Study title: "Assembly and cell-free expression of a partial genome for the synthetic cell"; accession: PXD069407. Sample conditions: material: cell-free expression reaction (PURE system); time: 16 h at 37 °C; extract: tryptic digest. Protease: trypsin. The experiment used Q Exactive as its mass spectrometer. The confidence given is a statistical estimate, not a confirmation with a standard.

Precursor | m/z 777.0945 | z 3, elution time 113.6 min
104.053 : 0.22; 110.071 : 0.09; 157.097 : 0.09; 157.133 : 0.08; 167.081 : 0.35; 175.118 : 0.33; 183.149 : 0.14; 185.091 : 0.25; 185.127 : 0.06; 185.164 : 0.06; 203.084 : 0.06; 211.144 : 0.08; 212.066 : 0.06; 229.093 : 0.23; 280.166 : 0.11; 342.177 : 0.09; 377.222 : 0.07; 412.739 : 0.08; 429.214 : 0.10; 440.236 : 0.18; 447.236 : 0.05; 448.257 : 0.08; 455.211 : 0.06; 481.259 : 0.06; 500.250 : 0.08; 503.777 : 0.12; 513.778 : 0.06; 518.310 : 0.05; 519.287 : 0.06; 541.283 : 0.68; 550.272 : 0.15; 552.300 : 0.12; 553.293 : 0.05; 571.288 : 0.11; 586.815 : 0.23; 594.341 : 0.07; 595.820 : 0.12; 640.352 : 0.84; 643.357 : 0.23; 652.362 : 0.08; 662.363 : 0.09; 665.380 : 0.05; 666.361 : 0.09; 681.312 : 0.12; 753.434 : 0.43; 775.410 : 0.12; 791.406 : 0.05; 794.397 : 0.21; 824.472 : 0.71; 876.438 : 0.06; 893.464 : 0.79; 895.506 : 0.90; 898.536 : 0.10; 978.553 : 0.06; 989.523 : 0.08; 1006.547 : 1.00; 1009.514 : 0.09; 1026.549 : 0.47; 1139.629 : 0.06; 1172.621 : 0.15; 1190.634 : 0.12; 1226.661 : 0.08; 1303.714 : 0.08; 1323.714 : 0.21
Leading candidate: NNIAHMLVLPSLMAAIVTQHR
Estimated confidence: confident
Not ruled out: none
Modified residues: none | Elemental formula: C102H173N31O27S2 | Error: +2.5 ppm | Share of listed intensity explained: 93% | Bond coverage: 17 of 20 | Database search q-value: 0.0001 | Protein match: Glycerol-3-phosphate acyltransferase (plsB, P58130) | Order not shown by the fragments: A4-H5, Q19-H20
Assignments:
104.053 → imm M
110.071 → imm H
157.097 → int PS-CO
157.133 → int IA-CO
167.081 → int PS-H2O
175.118 → y1
183.149 → int LP-CO
185.091 → int PS
185.127 → int IA
203.084 → int MA
211.144 → int LP
212.066 → b2-NH3
229.093 → b2
342.177 → b3
377.222 → y6++
412.739 → y7++
429.214 → int PSLM
440.236 → y3
447.236 → b8++
448.257 → y8++
481.259 → int HMLV
500.250 → int PSLMA
503.777 → b9++
513.778 → y9++
541.283 → y4
550.272 → b5
552.300 → b10++
571.288 → int PSLMAA
586.815 → b11-H2O++
595.820 → b11++
640.352 → y5
643.357 → b12-H2O++
652.362 → b12++
662.363 → y12++
681.312 → b6
753.434 → y6
794.397 → b7
824.472 → y7
876.438 → b8-NH3
893.464 → b8
895.506 → y8
978.553 → a9
989.523 → b9-NH3
1006.547 → b9
1009.514 → y9-NH3
1026.549 → y9
1139.629 → y10
1172.621 → b11-H2O
1190.634 → b11
1226.661 → y11
1303.714 → b12
1323.714 → y12